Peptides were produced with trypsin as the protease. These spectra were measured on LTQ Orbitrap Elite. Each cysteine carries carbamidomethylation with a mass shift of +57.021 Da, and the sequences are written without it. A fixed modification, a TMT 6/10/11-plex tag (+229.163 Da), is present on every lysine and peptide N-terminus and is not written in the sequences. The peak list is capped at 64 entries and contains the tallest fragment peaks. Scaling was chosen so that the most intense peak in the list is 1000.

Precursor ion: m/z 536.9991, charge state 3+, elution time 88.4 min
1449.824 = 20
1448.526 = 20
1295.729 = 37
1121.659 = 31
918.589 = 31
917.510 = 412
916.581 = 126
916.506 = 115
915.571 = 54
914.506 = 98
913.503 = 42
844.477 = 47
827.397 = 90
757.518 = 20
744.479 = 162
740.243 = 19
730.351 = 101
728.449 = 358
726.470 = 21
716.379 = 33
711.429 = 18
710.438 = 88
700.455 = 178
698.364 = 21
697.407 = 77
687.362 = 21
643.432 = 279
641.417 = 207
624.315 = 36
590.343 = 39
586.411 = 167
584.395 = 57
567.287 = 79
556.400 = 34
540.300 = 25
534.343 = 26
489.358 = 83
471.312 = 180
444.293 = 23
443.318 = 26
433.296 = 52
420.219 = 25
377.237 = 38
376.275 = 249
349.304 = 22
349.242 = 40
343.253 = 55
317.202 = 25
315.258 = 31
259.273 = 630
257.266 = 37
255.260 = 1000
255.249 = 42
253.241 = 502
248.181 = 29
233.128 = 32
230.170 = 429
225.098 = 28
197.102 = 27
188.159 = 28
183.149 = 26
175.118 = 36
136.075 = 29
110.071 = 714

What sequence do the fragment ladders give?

Neutral mass 1607.975 Da (precursor m/z 536.9991, 3+).

y series | from C-terminus | start H2O + H+ (19.018):
y1 376.275: +357.257 = K(+229.16)
y2 489.358: +113.083 = L/I
y3 586.411: +97.053 = P
y4 643.432: +57.021 = G
y5 744.479: +101.047 = T
Mass difference, last y ion to MH+: 864.50 = an open gap

Stepping through the b ions from the N-terminus, beginning from a proton (1.007):
b1 343.253: +342.246 = L/I with the terminal +229.16
b2 471.312: +128.059 = Q
b3 584.395: +113.083 = L/I
b4 641.417: +57.022 = G
b5 728.449: +87.032 = S

The complement of y 744.479 lies 137.06 from b 728.449: H

Result: LQIGSHTGPIK, 1607.976 Da (calculated). The steps do not tell L from I, so the letters chosen there are not shown by the ladders.

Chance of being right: 0.99
Assignments: 110.071 immonium H; 230.170 cleaved tag; 315.258 a1; 343.253 b1; 376.275 y1; 443.318 a2; 471.312 b2; 489.358 y2; 556.400 a3; 584.395 b3; 586.411 y3; 641.417 b4; 643.432 y4; 700.455 a5; 710.438 b5-H2O; 726.470 y5-H2O; 728.449 b5; 744.479 y5